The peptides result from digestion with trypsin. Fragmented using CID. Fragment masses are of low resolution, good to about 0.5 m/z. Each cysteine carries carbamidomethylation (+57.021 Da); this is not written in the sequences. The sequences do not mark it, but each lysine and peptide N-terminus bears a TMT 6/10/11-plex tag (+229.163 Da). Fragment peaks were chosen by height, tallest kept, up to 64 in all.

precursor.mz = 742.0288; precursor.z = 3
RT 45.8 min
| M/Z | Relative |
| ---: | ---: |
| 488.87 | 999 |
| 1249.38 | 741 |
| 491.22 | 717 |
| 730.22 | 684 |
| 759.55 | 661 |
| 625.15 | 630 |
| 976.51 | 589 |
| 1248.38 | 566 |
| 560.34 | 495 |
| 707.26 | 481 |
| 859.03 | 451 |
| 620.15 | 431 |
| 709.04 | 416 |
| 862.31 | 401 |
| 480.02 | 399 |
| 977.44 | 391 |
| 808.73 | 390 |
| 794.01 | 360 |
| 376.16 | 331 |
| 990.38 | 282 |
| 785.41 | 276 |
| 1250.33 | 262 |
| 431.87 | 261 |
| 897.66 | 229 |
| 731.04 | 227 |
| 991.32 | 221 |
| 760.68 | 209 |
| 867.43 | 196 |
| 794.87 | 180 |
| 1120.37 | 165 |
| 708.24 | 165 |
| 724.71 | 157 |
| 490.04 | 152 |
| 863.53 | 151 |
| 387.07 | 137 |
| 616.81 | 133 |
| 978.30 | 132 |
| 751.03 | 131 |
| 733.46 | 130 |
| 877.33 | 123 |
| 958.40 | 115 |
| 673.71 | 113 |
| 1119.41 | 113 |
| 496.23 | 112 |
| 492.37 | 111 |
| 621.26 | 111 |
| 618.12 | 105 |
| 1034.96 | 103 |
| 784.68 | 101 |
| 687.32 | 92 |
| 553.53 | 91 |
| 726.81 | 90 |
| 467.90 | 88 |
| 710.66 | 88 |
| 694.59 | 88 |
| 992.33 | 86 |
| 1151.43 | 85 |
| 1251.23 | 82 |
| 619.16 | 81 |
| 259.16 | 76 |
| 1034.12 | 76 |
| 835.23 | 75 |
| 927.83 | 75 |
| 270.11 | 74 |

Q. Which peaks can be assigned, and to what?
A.
  376.16 y(1)
  491.22 y(2)
  707.26 y(4)
  976.51 y(7)
  488.87 y(7)^2
  553.53 y(8)^2
  618.12 y(9)^2
  620.15 b(3)
  862.31 b(5)
  990.38 b(6)
  1119.41 b(7)
  560.34 b(7)^2
  1248.38 b(8)
  625.15 b(8)^2
  709.04 b(10)^2
  759.55 b(11)^2
  958.40 y(7)-H2O
  794.01 b(12)-H2O^2 or y(12)-H2O^2
  867.43 y(13)^2 or b(13)^2
  492.37 y(2) 13C
  621.26 b(3) 13C
  708.24 y(4) 13C
  977.44 y(7) 13C
  991.32 b(6) 13C

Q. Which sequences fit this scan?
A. M(ox)NEEIQEEPATSEDK, near certain, 99%

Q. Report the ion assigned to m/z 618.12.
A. m/z 618.12 corresponds to y(9)^2, i.e. the last 9 residues (EEPATSEDK), charge 2+.

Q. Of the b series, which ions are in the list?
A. b3, b5, b6, b7, b8, b10 and b11.

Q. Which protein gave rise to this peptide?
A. Ankyrin-2 (Ank2, Q8C8R3, Mus musculus), residues 2683 to 2697.

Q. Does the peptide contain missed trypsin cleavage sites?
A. None present.